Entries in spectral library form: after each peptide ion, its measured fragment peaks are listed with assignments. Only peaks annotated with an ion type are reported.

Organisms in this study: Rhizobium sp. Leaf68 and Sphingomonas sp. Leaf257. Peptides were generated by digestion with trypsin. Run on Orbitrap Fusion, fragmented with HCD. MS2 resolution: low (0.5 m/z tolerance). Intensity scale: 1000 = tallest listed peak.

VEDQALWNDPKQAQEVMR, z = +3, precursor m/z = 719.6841
> [159.07]=78 = immonium W
> [175.14]=230 = y1
> [201.11]=737 = a2
> [229.11]=453 = b2
> [288.11]=476 = y2-18
> [344.10]=174 = b3
> [444.20]=189 = a4
> [472.29]=142 = b4
> [534.30]=93 = y4
> [536.23]=135 = b9^2+
> [543.91]=1000 = y9^2+
> [658.32]=245 = y11^2+
> [662.37]=136 = y5
> [733.41]=314 = y6
> [751.53]=706 = y12^2+
> [808.02]=712 = y13^2+
> [843.55]=746 = y14^2+
> [861.46]=292 = y7
> [862.50]=84 = y7 M+1
> [907.67]=162 = y15^2+
> [965.11]=651 = y16^2+
> [1086.56]=446 = y9
> [1087.54]=218 = y9 M+1
P(correct): 99%